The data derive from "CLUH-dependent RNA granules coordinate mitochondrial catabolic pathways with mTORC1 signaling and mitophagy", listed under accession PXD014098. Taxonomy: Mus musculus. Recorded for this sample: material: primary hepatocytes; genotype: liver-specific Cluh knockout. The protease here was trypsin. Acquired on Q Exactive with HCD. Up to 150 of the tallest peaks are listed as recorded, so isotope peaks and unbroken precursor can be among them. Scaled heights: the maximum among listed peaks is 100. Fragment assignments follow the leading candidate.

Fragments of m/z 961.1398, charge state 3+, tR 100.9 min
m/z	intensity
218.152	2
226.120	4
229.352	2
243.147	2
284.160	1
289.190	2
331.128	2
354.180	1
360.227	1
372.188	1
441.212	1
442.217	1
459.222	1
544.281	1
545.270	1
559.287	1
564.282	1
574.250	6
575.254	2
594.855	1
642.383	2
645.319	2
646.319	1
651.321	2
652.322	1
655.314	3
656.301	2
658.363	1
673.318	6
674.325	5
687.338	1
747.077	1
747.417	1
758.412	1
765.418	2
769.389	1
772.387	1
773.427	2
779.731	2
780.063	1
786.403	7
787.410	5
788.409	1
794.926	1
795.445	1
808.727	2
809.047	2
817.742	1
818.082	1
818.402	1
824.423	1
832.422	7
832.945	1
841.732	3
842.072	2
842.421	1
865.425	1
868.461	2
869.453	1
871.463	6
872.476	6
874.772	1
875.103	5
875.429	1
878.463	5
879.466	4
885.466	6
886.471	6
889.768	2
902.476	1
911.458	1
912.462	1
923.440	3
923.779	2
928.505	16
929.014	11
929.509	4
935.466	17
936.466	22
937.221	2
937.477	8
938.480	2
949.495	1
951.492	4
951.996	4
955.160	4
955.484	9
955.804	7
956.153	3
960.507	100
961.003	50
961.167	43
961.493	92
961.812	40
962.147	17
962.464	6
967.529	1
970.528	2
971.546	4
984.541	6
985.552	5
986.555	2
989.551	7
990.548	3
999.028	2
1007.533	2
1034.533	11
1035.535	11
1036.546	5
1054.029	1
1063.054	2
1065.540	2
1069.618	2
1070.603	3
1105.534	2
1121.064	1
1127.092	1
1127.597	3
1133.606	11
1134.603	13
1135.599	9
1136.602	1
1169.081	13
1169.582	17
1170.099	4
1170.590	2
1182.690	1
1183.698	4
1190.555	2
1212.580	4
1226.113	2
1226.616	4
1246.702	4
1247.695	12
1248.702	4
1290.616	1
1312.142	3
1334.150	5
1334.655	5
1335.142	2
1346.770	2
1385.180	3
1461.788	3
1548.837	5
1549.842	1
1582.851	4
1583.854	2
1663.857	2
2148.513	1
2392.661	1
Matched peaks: 765.418 y6, 1007.533 y8, 1663.857 y15, 832.422 y15++, 1063.054 y19++, 1169.081 y21++, 1226.113 y22++, 1290.616 y23++, 1334.150 y24++, 889.768 y24+++, 545.270 b5, 243.147 y2-H2O, 559.287 y9-H2O++, 1054.029 y19-H2O++, 284.160 b3-H2O, 955.160 precursor-H2O+++, 955.484 precursor-NH3+++, 1169.582 y21++ isotope, 1226.616 y22++ isotope, 1334.655 y24++ isotope
First choice: ITSENPDEGFKPSSGTVQELNFRSNK
Estimated confidence: very likely
Elemental formula: C123H193N35O45 | Error: +3.0 ppm | Share of listed intensity explained: 10% | Bonds covered: 8 of 25 | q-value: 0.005 | Order not fixed by the main ion series: I1-T2, P6-D7, E8-K11, P12-Q18, E19-L20, N21-K26